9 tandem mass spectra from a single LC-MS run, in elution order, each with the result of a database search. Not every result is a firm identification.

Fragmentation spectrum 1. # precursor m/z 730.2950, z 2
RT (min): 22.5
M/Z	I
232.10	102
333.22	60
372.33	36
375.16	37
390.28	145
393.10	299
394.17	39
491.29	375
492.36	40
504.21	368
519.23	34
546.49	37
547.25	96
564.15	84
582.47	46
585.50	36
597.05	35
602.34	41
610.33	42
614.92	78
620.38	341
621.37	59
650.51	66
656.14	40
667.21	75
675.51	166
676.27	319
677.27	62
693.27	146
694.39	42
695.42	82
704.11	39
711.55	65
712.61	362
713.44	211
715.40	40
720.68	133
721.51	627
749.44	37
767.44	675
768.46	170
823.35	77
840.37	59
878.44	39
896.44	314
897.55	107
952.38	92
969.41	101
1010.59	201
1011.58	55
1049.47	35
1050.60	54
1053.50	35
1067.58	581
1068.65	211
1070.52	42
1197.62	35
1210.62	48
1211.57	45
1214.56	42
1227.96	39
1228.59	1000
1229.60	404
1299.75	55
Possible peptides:
  C[Carbamidomethyl]AC[Carbamidomethyl]GN[Deamidated]EFETGSVK (probable, 95%)
Matched peaks: 232.10 b2, 333.22 y3, 372.33 y4-H2O, 390.28 y4, 491.29 y5, 492.36 y5 isotope, 547.25 b5-NH3, 564.15 b5, 602.34 y6-H2O, 614.92 y11++, 620.38 y6, 621.37 y6 isotope, 650.51 y12++, 693.27 b6, 694.39 b6 isotope, 721.51 precursor-H2O++, 749.44 y7-H2O, 767.44 y7, 768.46 y7 isotope, 823.35 b7-NH3, 840.37 b7, 878.44 y8-H2O, 896.44 y8, 897.55 y8 isotope, 952.38 b8-NH3, 969.41 b8, 1050.60 y10-H2O, 1053.50 b9-NH3, 1070.52 b9, 1210.62 y11-H2O, 1214.56 b11, 1228.59 y11, 1229.60 y11 isotope, 1299.75 y12

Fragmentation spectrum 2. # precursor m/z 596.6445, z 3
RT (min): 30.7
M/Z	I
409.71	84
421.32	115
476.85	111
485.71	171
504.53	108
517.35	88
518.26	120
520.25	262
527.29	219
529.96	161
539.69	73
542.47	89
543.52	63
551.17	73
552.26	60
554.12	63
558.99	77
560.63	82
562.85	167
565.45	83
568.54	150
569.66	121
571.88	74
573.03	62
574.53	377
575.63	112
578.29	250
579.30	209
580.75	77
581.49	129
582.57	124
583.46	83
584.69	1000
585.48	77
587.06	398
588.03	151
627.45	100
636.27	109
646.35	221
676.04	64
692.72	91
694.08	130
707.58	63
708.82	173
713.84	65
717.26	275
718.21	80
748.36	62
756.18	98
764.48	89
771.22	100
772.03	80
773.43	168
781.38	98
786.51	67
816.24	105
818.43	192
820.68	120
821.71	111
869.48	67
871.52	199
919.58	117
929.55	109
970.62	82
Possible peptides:
  [Carbamidomethyl]-ANEIRDLTTAEIEQK (favoured, 65%)
  anything else (outside chance, 35%)
Matched peaks: 409.71 y7++, 485.71 b8++, 517.35 y4, 554.12 y14+++, 571.88 b10++, 574.53 y10++, 636.27 b11++, 646.35 y5, 708.82 y12++, 717.26 y6, 718.21 y6 isotope, 773.43 y13++, 818.43 y7, 869.48 b7, 919.58 y8, 970.62 b8

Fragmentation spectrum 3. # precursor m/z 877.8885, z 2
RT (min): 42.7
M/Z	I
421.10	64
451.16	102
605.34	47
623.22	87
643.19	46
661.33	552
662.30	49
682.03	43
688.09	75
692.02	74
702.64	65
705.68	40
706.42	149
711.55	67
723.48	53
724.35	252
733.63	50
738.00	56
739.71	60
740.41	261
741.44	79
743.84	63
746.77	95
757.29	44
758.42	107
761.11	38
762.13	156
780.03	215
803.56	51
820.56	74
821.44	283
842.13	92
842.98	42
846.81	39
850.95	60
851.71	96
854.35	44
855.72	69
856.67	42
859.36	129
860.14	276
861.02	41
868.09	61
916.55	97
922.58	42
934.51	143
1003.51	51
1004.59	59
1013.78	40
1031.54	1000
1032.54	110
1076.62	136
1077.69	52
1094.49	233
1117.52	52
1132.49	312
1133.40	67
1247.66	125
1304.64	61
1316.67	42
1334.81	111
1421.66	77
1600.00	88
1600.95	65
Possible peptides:
  N[Deamidated]FASSDTPLC[Carbamidomethyl]PLC[Carbamidomethyl]GSK (secure, 98%)
Matched peaks: 421.10 b4, 451.16 y4, 605.34 b6-H2O, 623.22 b6, 661.33 y6, 662.30 y6 isotope, 706.42 b7-H2O, 711.55 y13++, 724.35 b7, 746.77 y14++, 820.56 y15++, 821.44 y7, 916.55 b9-H2O or y8-H2O, 934.51 y8 or b9, 1031.54 y9, 1032.54 y9 isotope, 1076.62 b10-H2O, 1077.69 b10-H2O isotope, 1094.49 b10, 1132.49 y10, 1133.40 y10 isotope, 1247.66 y11, 1304.64 b12, 1316.67 y12-H2O, 1334.81 y12, 1421.66 y13

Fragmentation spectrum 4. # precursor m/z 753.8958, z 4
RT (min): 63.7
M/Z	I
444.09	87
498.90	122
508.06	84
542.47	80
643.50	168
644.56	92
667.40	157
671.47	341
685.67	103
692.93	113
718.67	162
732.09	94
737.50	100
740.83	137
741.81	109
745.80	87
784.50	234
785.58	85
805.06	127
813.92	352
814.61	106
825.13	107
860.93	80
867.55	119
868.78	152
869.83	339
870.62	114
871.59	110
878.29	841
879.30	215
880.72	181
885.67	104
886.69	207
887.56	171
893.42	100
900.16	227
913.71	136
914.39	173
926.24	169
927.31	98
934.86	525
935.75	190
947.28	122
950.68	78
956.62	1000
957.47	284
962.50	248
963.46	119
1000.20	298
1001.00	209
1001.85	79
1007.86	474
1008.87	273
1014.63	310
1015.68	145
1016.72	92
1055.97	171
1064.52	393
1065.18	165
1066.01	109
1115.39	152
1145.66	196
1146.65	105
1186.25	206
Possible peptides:
  [Formyl]-MRPEEITEMIEQLRTGAINELRVQK (favoured, 75%)
  anything else (outside chance, 25%)
Matched peaks: 508.06 b8++, 542.47 b4, 643.50 y5, 644.56 y5 isotope, 671.47 b5, 784.50 b6, 785.58 b6 isotope, 813.92 y14++, 867.55 b7-H2O, 878.29 y15++, 886.69 y7, 934.86 y16++, 956.62 b24+++, 1000.20 y17++, 1007.86 b17++, 1014.63 b8, 1015.68 b8 isotope, 1064.52 b18++ or y18++, 1115.39 y19++, 1145.66 b9, 1146.65 b9 isotope

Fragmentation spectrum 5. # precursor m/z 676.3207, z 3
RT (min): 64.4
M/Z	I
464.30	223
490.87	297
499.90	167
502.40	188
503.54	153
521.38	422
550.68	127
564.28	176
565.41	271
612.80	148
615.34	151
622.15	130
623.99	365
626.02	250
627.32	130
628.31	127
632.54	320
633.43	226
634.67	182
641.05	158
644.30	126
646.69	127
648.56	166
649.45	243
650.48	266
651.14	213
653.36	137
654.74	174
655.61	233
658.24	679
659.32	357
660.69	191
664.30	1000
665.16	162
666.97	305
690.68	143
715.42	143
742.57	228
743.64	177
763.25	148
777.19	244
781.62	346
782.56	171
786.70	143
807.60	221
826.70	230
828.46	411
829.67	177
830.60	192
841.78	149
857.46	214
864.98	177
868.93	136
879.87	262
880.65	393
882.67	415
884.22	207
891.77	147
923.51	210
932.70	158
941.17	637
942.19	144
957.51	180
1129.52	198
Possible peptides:
  [Delta:H(2)C(2)]-NSSTIDALSTMVMEGSMVK (outside chance, 35%)
  anything else (favoured, 65%)
Matched peaks: 464.30 y4, 521.38 y5, 623.99 b12++, 644.30 b6, 650.48 y6, 715.42 b7, 781.62 y7, 828.46 b8, 880.65 y8, 882.67 b17-H2O++, 891.77 b17++ or y17-H2O++, 941.17 b18++

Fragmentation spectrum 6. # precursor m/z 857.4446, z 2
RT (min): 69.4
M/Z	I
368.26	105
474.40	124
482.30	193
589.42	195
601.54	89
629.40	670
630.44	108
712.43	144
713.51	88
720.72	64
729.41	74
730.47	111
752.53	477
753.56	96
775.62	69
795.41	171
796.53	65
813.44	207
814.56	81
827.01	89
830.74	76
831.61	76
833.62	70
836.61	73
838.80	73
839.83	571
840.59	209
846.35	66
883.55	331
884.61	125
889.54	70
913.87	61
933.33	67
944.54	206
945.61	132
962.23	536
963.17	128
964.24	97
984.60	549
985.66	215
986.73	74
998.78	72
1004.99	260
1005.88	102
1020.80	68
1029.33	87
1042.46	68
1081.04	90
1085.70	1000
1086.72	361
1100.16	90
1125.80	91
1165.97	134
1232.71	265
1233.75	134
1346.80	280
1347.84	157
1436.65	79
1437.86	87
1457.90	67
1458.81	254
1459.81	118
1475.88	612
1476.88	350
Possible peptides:
  [Delta:H(2)C(2)]-LVENFTTMYDTILK (probable, 85%)
  anything else (outside chance, 15%)
Matched peaks: 368.26 b3, 474.40 y4, 482.30 b4, 589.42 y5, 629.40 b5, 630.44 b5 isotope, 712.43 b6-H2O, 729.41 y12-H2O++, 730.47 b6, 752.53 y6, 753.56 y6 isotope, 813.44 b7-H2O, 814.56 b7-H2O isotope, 883.55 y7, 884.61 y7 isotope, 944.54 b8-H2O, 945.61 b8-H2O isotope, 984.60 y8, 985.66 y8 isotope, 1085.70 y9, 1086.72 y9 isotope, 1232.71 y10, 1233.75 y10 isotope, 1346.80 y11, 1347.84 y11 isotope, 1436.65 b12-H2O, 1457.90 y12-H2O, 1458.81 y12-NH3, 1459.81 y12-NH3 isotope, 1475.88 y12, 1476.88 y12 isotope

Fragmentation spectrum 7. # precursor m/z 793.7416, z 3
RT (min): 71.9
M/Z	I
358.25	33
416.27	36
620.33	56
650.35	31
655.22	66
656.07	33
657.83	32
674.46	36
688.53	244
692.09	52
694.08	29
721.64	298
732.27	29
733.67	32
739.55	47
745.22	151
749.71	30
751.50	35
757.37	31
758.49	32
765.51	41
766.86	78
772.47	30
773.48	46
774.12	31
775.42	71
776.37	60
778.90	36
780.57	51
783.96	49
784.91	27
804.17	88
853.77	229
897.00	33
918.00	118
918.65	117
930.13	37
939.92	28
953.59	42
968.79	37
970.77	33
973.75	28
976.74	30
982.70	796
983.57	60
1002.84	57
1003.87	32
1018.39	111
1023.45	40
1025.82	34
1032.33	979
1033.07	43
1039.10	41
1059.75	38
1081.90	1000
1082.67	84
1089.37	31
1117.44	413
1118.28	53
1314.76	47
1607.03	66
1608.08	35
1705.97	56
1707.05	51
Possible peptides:
  [Delta:H(2)C(2)]-LLANTVIEDYRYEVEEVVAQ (favoured, 75%)
  anything else (outside chance, 25%)
Matched peaks: 416.27 y4, 620.33 b6-H2O, 657.83 b11++, 674.46 y6, 739.55 b12++, 751.50 b7, 773.48 y7, 804.17 b13++, 853.77 b14++, 918.00 b15++, 982.70 b16++, 1032.33 b17++, 1081.90 b18++, 1117.44 b19++, 1314.76 b11, 1705.97 b14, 1707.05 b14 isotope

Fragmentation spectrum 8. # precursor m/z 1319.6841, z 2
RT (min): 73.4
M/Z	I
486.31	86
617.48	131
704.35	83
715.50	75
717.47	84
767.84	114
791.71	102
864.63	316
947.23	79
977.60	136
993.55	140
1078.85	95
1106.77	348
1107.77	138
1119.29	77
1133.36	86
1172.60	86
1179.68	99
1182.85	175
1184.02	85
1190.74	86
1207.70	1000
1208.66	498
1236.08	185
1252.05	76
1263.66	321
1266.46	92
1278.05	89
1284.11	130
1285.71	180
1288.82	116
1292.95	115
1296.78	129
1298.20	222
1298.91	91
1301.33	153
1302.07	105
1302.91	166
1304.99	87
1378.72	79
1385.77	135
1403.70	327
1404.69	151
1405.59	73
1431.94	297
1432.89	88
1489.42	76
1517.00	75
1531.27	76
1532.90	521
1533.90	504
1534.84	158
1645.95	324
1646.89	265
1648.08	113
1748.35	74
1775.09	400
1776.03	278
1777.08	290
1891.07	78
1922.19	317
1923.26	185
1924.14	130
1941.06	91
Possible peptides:
  [Delta:H(2)C(2)]-VFVNMFGRETPVELEFTQIDKL (probable, 90%)
Matched peaks: 486.31 b4, 617.48 b5, 717.47 y6, 864.63 y7, 977.60 b8, 993.55 y8, 1106.77 y9 or b9, 1179.68 a10, 1190.74 b10-NH3, 1207.70 b10, 1208.66 b10 isotope, 1304.99 b11, 1385.77 b12-H2O, 1403.70 b12, 1404.69 b12 isotope, 1431.94 y12, 1432.89 y12 isotope, 1532.90 y13 or b13, 1645.95 b14, 1646.89 b14 isotope, 1775.09 b15, 1776.03 b15 isotope, 1922.19 b16, 1923.26 b16 isotope

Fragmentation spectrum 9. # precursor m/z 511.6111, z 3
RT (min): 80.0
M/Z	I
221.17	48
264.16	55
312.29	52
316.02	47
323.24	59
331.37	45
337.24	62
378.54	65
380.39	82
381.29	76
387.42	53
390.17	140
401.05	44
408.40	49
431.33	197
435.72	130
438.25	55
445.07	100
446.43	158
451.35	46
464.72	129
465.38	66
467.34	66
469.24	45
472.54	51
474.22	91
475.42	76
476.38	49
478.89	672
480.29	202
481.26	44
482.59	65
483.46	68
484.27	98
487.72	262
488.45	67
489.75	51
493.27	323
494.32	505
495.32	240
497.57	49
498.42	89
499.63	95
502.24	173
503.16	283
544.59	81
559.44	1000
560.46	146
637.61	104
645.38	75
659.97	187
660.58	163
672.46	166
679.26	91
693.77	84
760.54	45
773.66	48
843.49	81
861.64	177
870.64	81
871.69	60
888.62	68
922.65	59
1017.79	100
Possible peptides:
  [Delta:H(2)C(2)]-AVDSVFDTILDALK (favoured, 75%)
  anything else (outside chance, 25%)
Matched peaks: 312.29 b3, 331.37 y3, 387.42 y7++, 431.33 b8++, 445.07 y8++, 446.43 y4, 478.89 b9-H2O++, 480.29 b5-H2O, 481.26 b5-H2O isotope, 487.72 b9++, 498.42 b5, 544.59 b10++, 559.44 y5, 560.46 y5 isotope, 637.61 b12++, 645.38 b6, 659.97 y12-H2O++, 672.46 y6, 760.54 b7, 773.66 y7, 843.49 b8-H2O, 861.64 b8, 888.62 y8

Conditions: The sample was taken from Bacillus subtilis subsp. subtilis str. 168. Conditions of this sample: strain: 168 trp+; material: cells (intracellular proteins); extract: Lys-C digest; method: LTQ Orbitrap Elite, CID. The experiment used CID for fragmentation. Fragment m/z values are accurate only to about 0.5.